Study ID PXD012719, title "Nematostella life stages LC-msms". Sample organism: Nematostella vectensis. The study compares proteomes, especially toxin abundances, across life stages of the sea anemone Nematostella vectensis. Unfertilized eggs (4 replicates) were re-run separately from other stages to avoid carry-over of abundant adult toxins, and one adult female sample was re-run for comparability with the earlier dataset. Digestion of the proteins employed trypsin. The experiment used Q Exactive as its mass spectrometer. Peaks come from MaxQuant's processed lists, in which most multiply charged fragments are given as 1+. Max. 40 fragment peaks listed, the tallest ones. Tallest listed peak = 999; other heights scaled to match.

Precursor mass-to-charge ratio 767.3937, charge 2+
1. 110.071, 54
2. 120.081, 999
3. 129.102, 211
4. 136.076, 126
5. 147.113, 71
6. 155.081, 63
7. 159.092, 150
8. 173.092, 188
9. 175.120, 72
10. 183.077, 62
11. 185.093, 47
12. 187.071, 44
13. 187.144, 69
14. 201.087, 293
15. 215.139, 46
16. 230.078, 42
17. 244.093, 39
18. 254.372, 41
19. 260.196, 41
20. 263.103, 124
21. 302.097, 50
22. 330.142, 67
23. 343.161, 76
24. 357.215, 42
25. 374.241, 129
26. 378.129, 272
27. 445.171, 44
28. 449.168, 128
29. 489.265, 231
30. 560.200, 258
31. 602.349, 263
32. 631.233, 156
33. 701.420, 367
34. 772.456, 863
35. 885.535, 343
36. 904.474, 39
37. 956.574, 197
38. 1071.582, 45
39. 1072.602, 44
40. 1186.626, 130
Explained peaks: 147.11 y1 +K, 260.20 y2 +L, 374.24 y3 +N, 489.27 y4 +D, 602.35 y5 +L, 701.42 y6 +V, 772.46 y7 +A, 885.54 y8 +I, 956.57 y9 +A, 1186.63 y11 +DD, 201.09 b2 +EA, 129.10 y1-H2O, 357.22 y3-NH3, 183.08 b2-H2O, 330.14 b3-H2O, 445.17 b4-H2O, 560.20 b5-H2O, 631.23 b6-H2O, 173.09 a2, 187.07 int DA, 230.08 int DN, 263.10 int FD, 302.10 int DDA, 343.16 int LDN, 378.13 int FDD, 449.17 int AFDD, 120.08 imm F
Peptide call: EAFDDAIAVLDNLK
Estimated confidence: very strong
Formula: C68H108N16O24
Precursor error: +0.4 ppm
Matched intensity: 87%
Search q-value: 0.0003
From protein: 14-3-3 domain-containing protein (NEMVEDRAFT_v1g165473, A7S252)
Species: Nematostella vectensis